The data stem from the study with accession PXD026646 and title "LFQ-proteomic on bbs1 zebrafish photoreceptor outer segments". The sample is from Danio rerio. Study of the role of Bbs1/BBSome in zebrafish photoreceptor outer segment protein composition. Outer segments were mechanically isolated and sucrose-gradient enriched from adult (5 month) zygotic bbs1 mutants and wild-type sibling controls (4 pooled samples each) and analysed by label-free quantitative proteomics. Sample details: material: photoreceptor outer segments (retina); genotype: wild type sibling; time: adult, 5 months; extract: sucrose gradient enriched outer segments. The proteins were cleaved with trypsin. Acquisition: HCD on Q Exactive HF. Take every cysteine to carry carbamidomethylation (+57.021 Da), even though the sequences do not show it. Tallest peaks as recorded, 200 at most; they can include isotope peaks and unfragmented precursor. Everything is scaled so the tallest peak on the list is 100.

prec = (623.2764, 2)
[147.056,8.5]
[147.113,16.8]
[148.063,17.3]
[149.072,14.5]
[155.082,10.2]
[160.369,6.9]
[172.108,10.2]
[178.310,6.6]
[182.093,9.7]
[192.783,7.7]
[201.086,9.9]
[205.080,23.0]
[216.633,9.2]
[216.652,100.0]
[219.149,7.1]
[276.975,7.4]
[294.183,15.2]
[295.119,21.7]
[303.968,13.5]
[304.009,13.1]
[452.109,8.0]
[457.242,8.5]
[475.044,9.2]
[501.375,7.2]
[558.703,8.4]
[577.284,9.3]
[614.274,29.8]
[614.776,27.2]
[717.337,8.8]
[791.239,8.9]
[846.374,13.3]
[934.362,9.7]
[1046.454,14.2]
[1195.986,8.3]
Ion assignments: 147.113 y(1), 172.108 a(2), 182.093 b(2)-18, 294.183 y(2), 457.242 y(3), 614.274 p-18^2, 614.776 p-18^2 13C, 717.337 y(5), 846.374 y(6), 934.362 b(8)-18, 1046.454 y(8)
Sequence: QAAEEEMYFK [confident]
Chemical formula: C55H80N12O19S
Theoretical neutral mass: 1244.5383 Da
Intensity explained: 33%
Organism: Danio rerio
Observed mass: 1244.538 Da
Order not shown by the fragments: Q1-A2, A3-E4, E6-M7